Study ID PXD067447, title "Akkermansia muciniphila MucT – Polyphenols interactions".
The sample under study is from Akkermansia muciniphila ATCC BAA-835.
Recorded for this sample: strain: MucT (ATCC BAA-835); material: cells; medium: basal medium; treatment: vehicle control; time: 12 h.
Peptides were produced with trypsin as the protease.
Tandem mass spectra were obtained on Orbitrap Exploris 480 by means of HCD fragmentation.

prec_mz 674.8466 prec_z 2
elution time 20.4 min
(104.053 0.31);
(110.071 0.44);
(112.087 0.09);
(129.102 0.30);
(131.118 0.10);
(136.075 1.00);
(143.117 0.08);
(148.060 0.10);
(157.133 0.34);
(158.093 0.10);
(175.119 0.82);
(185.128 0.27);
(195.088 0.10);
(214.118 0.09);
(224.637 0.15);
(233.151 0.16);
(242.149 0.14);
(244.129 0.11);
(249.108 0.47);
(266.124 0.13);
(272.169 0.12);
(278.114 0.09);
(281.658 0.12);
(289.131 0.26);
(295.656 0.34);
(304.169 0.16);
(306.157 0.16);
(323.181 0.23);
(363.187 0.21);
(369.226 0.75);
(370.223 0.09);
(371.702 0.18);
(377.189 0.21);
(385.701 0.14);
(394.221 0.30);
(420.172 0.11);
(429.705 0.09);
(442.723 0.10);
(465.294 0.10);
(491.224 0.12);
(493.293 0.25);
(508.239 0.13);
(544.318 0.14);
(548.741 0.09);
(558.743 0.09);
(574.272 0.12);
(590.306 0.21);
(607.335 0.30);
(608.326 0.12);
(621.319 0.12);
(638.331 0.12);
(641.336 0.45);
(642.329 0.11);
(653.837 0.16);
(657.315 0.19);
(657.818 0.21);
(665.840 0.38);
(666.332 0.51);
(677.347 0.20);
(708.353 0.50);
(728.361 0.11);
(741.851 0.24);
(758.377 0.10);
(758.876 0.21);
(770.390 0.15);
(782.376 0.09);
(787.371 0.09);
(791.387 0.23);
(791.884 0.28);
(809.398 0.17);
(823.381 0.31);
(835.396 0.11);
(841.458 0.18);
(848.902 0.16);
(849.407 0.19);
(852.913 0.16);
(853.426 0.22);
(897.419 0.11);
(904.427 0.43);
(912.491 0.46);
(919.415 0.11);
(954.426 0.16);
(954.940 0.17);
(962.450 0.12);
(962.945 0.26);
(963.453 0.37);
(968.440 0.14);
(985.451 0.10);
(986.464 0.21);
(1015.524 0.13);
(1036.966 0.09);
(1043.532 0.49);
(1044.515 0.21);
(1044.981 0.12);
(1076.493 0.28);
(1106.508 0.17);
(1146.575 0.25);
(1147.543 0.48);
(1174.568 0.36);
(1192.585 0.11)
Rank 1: ALANRDSLAMMR [0.99]
PTMs: none | Molecular formula: C54H97N19O17S2 | Calculated mass: 1347.6751 Da | Mass error: +2.6 ppm | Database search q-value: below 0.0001 | From protein: Uncharacterized protein (Amuc_1731, B2UMJ3) | Position in protein: 425-436 | Taxon: Akkermansia muciniphila | Observed mass: 1347.679 Da
Peaks accounted for: 175.119 = y1 +R, 306.157 = y2 +M, 508.239 = y4 +AM, 621.319 = y5 +L, 708.353 = y6 +S, 823.381 = y7 +D, 185.128 = b2 +AL, 641.336 = b6, 728.361 = b7 +S, 841.458 = b8 +L, 912.491 = b9 +A, 1043.532 = b10 +M, 1174.568 = b11 +M, 158.093 = y1-17, 289.131 = y2-17, 420.172 = y3-17, 962.450 = y8-17, 1076.493 = y9-17, 1147.543 = y10-17, 574.272 = y10-17^2, 157.133 = a2, 1146.575 = a11, 665.840 = parent-18^2, 666.332 = parent-17^2, 104.053 = imm M, 112.087 = imm R-17